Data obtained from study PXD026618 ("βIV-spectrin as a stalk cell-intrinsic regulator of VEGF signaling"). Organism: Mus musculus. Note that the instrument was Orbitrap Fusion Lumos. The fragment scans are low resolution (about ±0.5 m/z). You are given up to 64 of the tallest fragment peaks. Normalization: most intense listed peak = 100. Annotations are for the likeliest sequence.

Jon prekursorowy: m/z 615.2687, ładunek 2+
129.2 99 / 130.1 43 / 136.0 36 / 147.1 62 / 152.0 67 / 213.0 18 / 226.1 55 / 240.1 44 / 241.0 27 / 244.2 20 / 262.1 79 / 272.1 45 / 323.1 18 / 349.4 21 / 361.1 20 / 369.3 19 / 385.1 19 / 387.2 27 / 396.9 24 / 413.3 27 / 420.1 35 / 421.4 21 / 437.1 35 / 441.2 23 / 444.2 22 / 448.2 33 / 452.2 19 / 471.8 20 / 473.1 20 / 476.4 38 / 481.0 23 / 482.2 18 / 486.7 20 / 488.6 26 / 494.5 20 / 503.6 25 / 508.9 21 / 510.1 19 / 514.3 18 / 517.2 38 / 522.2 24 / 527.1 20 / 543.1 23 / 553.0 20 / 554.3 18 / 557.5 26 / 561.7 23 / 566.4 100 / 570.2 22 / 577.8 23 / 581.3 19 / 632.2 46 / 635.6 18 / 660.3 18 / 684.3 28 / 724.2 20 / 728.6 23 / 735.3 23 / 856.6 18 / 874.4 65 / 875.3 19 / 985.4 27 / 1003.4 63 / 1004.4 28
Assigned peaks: {"147.1": "y(1)", "262.1": "y(2)", "361.1": "y(3)", "448.2": "y(4)", "486.7": "y(8)^2+", "387.2": "b(3)", "129.2": "y(1)-H2O", "244.2": "y(2)-H2O", "632.2": "y(6)-H3PO4", "874.4": "y(8)-H3PO4", "1003.4": "y(9)-H3PO4", "240.1": "b(2)-H2O", "684.3": "b(6)-H3PO4", "985.4": "b(9)-H3PO4", "566.4": "precursor-H3PO4^2+", "875.3": "y(8)-H3PO4 M+1", "1004.4": "y(9)-H3PO4 M+1"}
Match: KEELS(ph)DSVDK
Estimated probability: 0.75
Competing matches: KEELSDS(ph)VDK (0.25)
These differ only in where the modification sits.
Taxon: Mus musculus | Neutral mass: 1228.523 Da